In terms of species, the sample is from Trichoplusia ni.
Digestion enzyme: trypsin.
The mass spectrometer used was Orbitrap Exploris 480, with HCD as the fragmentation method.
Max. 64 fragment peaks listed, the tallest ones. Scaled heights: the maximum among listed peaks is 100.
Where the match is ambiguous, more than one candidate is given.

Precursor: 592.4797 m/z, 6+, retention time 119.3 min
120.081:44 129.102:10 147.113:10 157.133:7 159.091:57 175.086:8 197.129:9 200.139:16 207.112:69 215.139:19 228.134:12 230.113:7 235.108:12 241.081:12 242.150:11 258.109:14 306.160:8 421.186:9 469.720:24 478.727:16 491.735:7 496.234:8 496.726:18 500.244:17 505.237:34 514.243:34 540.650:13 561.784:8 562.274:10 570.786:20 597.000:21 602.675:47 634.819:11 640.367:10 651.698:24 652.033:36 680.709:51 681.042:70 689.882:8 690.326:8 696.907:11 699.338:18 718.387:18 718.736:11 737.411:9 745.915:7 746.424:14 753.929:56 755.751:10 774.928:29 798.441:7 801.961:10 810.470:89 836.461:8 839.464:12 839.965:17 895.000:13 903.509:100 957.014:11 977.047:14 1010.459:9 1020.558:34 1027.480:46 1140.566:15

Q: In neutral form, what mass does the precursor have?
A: 3548.835 Da. Working: subtract the proton mass 1.00728 from the m/z, then multiply by 6.

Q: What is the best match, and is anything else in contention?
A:
  LDRDPSNGTALQEISFWLNLERALHRIQEK 99%

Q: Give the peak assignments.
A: 120.081 imm. F; 129.102 y_1-H2O; 147.113 y_1; 159.091 imm. W; 200.139 int LN-CO; 207.112 int SF-CO; 228.134 int LN; 230.113 int GTA; 235.108 int SF; 242.150 int LQ; 258.109 int QE; 421.186 int SFW; 469.720 b_9-H2O++; 478.727 b_9++; 500.244 b_4; 505.237 b_10-H2O++; 514.243 b_10++; 540.650 y_13+++; 561.784 b_11-H2O++; 562.274 b_11-NH3++; 570.786 b_11++; 602.675 y_14+++; 634.819 b_12++; 640.367 y_10++; 651.698 y_15+++; 652.033 y_15+++ 13C; 680.709 y_16+++; 681.042 y_16+++ 13C; 690.326 b_13-H2O++; 696.907 y_11++; 699.338 b_13++; 753.929 y_12++; 801.961 y_13-NH3++; 895.000 y_14-NH3++; 903.509 y_14++; 977.047 y_15++; 1010.459 b_10-NH3; 1020.558 y_16++; 1027.480 b_10; 1140.566 b_11

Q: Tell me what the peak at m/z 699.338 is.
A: m/z 699.338, ion b_13++, the first 13 residues (LDRDPSNGTALQE), charge 2+.

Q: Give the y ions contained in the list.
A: y1, y10, y11, y12, y13, y14, y15 and y16.

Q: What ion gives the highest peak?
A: Assignment for m/z 903.509: y_14++, i.e. the last 14 residues (WLNLERALHRIQEK), charge 2+.

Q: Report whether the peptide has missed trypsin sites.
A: The enzyme failed to cut after R3, R22 and R26, giving a count of 3.